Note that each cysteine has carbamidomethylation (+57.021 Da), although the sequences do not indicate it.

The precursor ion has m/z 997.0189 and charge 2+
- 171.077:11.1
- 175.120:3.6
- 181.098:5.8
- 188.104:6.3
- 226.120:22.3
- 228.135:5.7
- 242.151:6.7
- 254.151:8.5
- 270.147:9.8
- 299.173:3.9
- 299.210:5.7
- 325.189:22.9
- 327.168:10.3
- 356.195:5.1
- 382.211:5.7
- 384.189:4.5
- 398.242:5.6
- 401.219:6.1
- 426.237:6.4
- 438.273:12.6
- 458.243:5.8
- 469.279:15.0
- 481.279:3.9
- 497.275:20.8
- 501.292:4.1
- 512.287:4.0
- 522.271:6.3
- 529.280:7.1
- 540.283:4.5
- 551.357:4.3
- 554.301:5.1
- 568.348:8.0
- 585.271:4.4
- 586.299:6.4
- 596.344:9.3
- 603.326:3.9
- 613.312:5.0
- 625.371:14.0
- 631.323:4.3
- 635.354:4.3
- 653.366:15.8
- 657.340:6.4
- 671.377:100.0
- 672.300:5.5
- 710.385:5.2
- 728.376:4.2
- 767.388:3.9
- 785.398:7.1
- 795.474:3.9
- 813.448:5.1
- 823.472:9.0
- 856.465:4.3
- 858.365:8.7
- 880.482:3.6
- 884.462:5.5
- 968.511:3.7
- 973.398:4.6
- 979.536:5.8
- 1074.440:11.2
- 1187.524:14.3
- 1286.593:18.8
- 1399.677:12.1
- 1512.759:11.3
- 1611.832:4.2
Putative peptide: GVPQVLIVITDGESHDADK
Probability: 99%
Formula: C86H141N23O31; Theoretical neutral mass: 1992.0164 Da; Backbone bonds with an ion: 12 of 18; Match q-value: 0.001; Protein match: Collagen alpha-6(VI) chain (COL6A6, A6NMZ7); Location: 910-928; Organism: Homo sapiens; Precursor neutral mass: 1992.023 Da
Labelled peaks:
VPQ internal: 325.189
y12: 1286.593
y11: 1187.524
PQVL internal: 438.273
y13: 1399.677
y14: 1512.759
y10: 1074.440
y8: 858.365
b3: 254.151
b4: 382.211
y6: 672.300
y9: 973.398
y5: 585.271
PQVLI internal: 551.357
y15: 1611.832
b5: 481.279
y18^2+: 968.511

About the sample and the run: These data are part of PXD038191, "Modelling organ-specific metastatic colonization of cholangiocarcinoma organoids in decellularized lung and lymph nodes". Sample from Homo sapiens. Sample details: material: decellularized lung tissue. Protease used: trypsin. Peptides were fragmented with HCD and the spectra were recorded on Orbitrap Fusion Lumos.